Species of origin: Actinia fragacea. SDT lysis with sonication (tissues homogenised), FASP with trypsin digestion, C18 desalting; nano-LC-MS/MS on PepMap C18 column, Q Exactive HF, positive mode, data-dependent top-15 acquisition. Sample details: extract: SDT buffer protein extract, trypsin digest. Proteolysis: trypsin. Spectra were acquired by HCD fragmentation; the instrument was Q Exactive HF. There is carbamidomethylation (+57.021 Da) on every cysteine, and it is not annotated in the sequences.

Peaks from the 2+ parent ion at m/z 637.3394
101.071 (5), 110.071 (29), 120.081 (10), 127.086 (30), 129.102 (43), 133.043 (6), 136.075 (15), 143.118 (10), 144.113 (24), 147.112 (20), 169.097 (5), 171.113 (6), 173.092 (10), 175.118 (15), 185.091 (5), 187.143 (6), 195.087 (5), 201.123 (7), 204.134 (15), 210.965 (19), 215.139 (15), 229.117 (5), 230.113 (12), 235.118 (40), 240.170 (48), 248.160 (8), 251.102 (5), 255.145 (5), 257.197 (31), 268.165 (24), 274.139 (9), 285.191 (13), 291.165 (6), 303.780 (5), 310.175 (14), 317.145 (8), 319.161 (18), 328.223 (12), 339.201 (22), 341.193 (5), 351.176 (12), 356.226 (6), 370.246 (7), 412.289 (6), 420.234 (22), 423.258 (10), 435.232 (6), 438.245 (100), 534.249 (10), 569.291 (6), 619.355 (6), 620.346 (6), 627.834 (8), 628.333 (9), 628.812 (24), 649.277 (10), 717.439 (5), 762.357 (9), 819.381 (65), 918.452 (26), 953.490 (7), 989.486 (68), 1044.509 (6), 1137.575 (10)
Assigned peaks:
ion	m/z
y1	147.112
y2	204.134
y3	291.165
y5	534.249
y6	649.277
y7	762.357
y8	819.381
y9	918.452
y10	989.486
b2	285.191
b3	356.226
y1-18	129.102
y3-17	274.139
b2-17	268.165
b3-17	339.201
a1	144.113
a2	257.197
prec-18^2+	628.333
Proposed sequence: [Carbamyl]-KIAVGIDNESGK
Confidence: leaning, 75%
Alternatives: none close